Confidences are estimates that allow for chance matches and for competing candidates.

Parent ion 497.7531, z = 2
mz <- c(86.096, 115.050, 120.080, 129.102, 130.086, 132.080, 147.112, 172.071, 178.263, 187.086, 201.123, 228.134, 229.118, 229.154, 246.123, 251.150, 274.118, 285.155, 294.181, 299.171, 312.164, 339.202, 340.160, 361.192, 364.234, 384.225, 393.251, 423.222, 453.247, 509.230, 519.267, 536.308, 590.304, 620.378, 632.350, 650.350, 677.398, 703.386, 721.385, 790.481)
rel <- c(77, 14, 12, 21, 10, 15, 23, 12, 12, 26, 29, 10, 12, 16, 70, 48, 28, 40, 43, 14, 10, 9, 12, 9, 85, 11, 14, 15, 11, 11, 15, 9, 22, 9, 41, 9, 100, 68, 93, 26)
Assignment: SWANLFEK
Probability: 98%
Calculated mass: 993.4920 Da; Precursor mass error: -0.3 ppm; Cleavages seen: 5 of 7; Measured neutral mass: 993.492 Da; Residues the ladder does not order: S1-W2, F6-E7
Fragment ions: 721.385 is y6, 86.096 is Imm-L/I, 246.123 is a2, 274.118 is b2, 147.112 is y1, 129.102 is y1-H2O, 423.222 is y3, 299.171 is ANL internal, 120.080 is Imm-F, 228.134 is NL internal, 130.086 is y1-NH3, 361.192 is y6++, 536.308 is y4, 650.350 is y5

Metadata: The digestion used trypsin. Note that fragmentation was by HCD.